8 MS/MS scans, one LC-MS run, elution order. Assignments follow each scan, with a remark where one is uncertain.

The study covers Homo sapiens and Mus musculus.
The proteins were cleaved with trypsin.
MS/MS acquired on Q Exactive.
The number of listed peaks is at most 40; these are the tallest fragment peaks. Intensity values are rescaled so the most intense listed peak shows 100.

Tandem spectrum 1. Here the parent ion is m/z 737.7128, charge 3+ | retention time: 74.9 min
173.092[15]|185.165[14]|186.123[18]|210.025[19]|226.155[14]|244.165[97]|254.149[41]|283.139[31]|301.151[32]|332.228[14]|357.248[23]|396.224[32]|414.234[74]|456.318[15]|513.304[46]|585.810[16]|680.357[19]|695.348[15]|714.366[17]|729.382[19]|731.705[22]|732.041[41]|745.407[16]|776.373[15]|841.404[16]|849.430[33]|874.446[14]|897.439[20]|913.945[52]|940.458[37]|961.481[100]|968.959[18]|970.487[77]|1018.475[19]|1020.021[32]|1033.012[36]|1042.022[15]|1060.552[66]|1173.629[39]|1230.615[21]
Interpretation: ATVLESEGTRESAINVAEGKK and a sodium ion in place of a proton (+21.982 Da), position not fixed by the fragments - 0.40
Labelled peaks: 173.09 b2, 186.12 int GK, 244.17 a3, 254.15 b3-H2O, 332.23 y3, 731.71 p-H2O³⁺, 732.04 p-NH3³⁺, 849.43 y16²⁺, 913.95 y17²⁺, 940.46 b18²⁺, 961.48 y18-H2O²⁺, 968.96 b19²⁺, 970.49 y18²⁺, 1020.02 y19²⁺, 1033.01 b20²⁺

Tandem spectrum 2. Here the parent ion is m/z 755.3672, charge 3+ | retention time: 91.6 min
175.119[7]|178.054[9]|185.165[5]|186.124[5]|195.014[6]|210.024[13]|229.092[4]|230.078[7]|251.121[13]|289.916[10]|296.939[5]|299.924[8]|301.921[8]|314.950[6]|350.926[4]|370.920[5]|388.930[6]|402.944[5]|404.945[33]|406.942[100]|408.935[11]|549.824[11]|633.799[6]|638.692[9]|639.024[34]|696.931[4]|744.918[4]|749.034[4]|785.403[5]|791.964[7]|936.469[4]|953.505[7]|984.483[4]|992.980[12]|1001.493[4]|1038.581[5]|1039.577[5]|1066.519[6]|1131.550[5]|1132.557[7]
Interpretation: MFNTSRIPGEETDTIQHMR picked at isotope +1 - 0.75
Labelled peaks: 175.12 y1, 251.12 a2, 749.03 p-H2O³⁺, 785.40 y6, 984.48 y17-NH3²⁺, 992.98 y17²⁺, 1001.49 y8, 1066.52 y18²⁺

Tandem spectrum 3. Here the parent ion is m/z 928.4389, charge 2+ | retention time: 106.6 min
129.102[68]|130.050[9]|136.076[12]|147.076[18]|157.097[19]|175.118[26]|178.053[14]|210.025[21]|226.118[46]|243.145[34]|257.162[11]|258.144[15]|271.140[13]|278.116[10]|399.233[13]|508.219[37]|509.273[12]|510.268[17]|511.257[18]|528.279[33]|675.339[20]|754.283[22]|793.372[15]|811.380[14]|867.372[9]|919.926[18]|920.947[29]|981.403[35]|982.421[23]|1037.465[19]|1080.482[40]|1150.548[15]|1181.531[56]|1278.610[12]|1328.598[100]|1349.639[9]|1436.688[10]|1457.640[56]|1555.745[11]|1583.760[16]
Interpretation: GVNKEFTVNIMDTCER - 0.99
PTMs: none
Formula: C77H126N22O27S2
Mass error: +1.5 ppm
Labelled peaks: 129.10 a2, 157.10 b2, 175.12 y1, 243.15 a3, 258.14 int KE, 271.14 b3, 399.23 b4, 508.22 y4, 510.27 b5-H2O, 511.26 b5-NH3, 528.28 b5, 675.34 b6, 754.28 y6, 793.37 y13²⁺, 867.37 y7, 919.93 p-NH3²⁺, 981.40 y8, 1080.48 y9, 1181.53 y10, 1328.60 y11, 1457.64 y12

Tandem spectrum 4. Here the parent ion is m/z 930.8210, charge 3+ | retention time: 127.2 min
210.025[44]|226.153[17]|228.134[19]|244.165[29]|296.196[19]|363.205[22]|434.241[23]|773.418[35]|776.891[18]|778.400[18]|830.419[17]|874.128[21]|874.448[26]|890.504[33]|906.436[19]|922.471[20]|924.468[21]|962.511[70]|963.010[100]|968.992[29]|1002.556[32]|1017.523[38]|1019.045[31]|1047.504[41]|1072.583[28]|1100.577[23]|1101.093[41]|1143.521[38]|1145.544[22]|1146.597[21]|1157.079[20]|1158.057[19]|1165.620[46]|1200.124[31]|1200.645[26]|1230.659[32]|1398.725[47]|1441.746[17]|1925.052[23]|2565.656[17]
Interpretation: GLGYAQYLPKEQYLYTKEQLLDR picked at isotope +1 - 0.90
PTMs: none
Formula: C129H197N31O38
Labelled peaks: 228.13 b3, 773.42 y6, 776.89 y12-NH3²⁺, 924.47 p-H2O³⁺, 962.51 y15²⁺, 963.01 y15²⁺+i, 1002.56 y8, 1019.05 y16²⁺, 1100.58 y17²⁺, 1165.62 y9, 1200.12 y19²⁺, 1441.75 y11

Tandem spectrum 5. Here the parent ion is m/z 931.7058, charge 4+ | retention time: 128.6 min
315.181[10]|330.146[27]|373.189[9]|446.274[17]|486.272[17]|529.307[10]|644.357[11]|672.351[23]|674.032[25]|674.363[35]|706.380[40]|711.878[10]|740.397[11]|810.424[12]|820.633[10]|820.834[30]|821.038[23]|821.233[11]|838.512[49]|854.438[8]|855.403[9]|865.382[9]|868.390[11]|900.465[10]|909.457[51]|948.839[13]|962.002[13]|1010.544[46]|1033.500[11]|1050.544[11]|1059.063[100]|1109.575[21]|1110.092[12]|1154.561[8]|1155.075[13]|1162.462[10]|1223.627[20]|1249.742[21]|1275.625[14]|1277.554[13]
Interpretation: AVSYDDTLEDPAPMTPPPSDMGSVPWKPVIPERK picked at isotope +1 - 0.90
PTMs: none
Formula: C166H256N40O53S2
Protein: Putative monooxygenase p33MONOX (KIAA1191, Q96A73)
Position in protein: 30-63
Labelled peaks: 315.18 int WK, 330.15 int PMT, 529.31 y4, 674.03 y18³⁺, 674.36 y18³⁺+i, 706.38 y19³⁺, 838.51 y7, 865.38 b8, 962.00 y17²⁺, 1010.54 y18²⁺, 1050.54 y19-NH3²⁺, 1059.06 y19²⁺, 1109.58 y20²⁺, 1223.63 y22²⁺, 1249.74 y10, 1277.55 b12

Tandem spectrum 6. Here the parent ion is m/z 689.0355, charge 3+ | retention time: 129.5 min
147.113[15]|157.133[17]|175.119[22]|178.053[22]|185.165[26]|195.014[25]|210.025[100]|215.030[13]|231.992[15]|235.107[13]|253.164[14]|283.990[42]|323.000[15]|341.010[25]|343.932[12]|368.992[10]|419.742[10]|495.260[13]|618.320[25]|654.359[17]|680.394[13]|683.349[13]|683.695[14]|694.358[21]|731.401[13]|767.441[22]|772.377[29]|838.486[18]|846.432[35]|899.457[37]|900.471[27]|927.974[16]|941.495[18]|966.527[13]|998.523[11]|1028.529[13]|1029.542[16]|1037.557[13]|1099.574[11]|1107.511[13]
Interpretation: LRPESALAQAQKCFALYR - 0.90
PTMs: none
Formula: C92H149N27O25S
Mass error: -4.4 ppm
Protein: Mitochondrial import receptor subunit TOM70 (TOMM70, O94826)
Position in protein: 430-447
Labelled peaks: 175.12 y1, 253.16 b2-NH3, 419.74 b8²⁺, 495.26 int FALY, 654.36 b6, 767.44 b7, 772.38 y6, 838.49 b8, 900.47 y7, 966.53 b9, 1028.53 y8, 1037.56 b10, 1099.57 y9

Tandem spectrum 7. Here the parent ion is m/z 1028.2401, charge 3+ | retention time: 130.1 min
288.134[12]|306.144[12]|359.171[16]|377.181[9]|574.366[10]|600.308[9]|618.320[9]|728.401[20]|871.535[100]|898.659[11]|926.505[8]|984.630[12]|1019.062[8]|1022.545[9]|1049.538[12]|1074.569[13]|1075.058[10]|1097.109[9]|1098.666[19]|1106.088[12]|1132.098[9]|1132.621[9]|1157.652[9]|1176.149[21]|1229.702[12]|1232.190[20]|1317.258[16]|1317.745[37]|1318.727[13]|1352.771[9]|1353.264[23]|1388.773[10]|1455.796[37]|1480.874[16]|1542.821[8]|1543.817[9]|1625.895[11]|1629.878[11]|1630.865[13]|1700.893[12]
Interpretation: GFTAAGILSAHKIIASSPEMNLPTVSALRK picked at isotope +2 - 0.90
PTMs: none
Formula: C137H230N38O40S
Protein: Pyrroline-5-carboxylate reductase 2 (PYCR2, Q96C36)
Position in protein: 18-47
Labelled peaks: 288.13 b3-H2O, 306.14 b3, 359.17 b4-H2O, 377.18 b4, 574.37 y5, 600.31 b7-H2O, 618.32 b7, 728.40 y13²⁺, 871.54 y8, 926.51 b19²⁺, 984.63 y9, 1019.06 y19-H2O²⁺, 1098.67 y10, 1229.70 y11, 1232.19 y23²⁺, 1317.26 y25²⁺, 1352.77 y26²⁺, 1353.26 y26²⁺+i, 1455.80 y13, 1542.82 y14, 1543.82 y14+i, 1625.90 b17, 1629.88 y15, 1700.89 y16

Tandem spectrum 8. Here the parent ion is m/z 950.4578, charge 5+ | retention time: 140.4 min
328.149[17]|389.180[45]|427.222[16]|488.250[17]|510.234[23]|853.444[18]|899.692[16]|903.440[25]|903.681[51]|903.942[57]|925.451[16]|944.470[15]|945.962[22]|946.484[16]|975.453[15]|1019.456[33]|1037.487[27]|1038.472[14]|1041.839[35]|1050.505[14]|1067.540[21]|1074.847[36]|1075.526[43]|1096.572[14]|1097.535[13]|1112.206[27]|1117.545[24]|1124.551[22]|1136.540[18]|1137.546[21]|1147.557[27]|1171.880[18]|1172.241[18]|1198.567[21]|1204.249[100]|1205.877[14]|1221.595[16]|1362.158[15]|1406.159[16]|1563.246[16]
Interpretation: QFYSYTLLPAESFFHTVLENSPHC[Carbamidomethyl]DTM[Oxidation]VDNNLRITNWNR picked at isotope +2 - 0.20; alternatively GTDFASSLLGLSFLSYHTHTHTHTHTHTHTHTHILQVASSGVSS - 0.05
Labelled peaks (first sequence): 903.44 b7, 1019.46 y16²⁺, 1136.54 y18²⁺, 1137.55 b19²⁺